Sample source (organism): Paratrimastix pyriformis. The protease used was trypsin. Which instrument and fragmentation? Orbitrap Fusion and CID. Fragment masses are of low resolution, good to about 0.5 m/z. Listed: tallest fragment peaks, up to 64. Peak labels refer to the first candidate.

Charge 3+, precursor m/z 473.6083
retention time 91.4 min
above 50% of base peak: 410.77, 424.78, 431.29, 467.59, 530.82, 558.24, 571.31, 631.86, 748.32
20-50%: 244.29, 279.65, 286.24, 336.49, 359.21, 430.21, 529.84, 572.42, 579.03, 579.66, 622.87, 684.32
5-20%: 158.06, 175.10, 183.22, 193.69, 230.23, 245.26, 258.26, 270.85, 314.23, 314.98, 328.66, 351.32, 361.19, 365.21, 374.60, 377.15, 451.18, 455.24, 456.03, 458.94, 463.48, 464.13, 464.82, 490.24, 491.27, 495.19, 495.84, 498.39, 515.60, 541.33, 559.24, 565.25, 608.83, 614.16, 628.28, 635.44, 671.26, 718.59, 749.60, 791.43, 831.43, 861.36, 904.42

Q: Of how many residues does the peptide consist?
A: Length: 9 residues.

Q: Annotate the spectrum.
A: 571.31 y5; 467.59 prec-H2O³⁺; 424.78 b4²⁺; 529.84 b6²⁺; 622.87 b8²⁺; 579.66 b7²⁺; 684.32 b3-NH3; 286.24 y5²⁺; 572.42 y5 isotope; 361.19 y3; 258.26 b2²⁺; 175.10 y1; 718.59 y6; 904.42 y7; 158.06 y1-NH3; 193.69 b1²⁺

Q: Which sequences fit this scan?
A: [TMT6plex]-REWFPLVSR
Confidence: very high, 99%

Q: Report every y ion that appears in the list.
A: y1, y3, y5, y6 and y7.

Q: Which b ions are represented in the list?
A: b1, b2, b4, b6, b7 and b8.

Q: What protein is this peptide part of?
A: C2 domain-containing protein (PAPYR_3272, A0ABQ8UP78), residues 78 to 86.